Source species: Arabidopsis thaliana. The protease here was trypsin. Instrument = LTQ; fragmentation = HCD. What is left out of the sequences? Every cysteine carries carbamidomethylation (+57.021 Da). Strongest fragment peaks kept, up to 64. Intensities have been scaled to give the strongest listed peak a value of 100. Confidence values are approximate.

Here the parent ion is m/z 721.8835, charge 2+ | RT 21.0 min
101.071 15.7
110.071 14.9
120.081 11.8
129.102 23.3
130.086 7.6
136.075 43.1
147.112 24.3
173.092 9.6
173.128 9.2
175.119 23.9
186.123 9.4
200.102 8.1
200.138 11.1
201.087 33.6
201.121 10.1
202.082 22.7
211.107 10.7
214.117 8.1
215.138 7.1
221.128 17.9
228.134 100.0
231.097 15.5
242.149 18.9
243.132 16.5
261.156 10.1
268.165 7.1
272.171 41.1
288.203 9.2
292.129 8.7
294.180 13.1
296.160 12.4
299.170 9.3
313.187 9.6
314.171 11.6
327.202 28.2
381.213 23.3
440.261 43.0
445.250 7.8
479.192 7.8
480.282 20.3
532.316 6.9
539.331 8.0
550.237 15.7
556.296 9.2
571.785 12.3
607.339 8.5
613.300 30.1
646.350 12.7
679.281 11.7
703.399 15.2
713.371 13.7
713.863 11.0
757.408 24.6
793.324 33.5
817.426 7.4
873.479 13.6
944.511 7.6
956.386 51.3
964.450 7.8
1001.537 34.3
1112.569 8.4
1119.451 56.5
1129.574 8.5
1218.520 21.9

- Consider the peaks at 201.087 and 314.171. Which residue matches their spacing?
  Measured gap 113.084 versus residue mass 113.084: a match to leucine or isoleucine (L/I).

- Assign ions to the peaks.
  147.112	y1
646.350	y6
873.479	y8
944.511	y9
1001.537	y10
201.087	b2
314.171	b3
129.102	y1-H2O
130.086	y1-NH3
1112.569	y11-NH3
556.296	y11-H2O++
296.160	b3-H2O
173.092	a2
713.371	prec-NH3++
101.071	imm(Q)

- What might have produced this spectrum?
  EALQGANLNGSQIK
Match confidence: 99%
Runners-up: none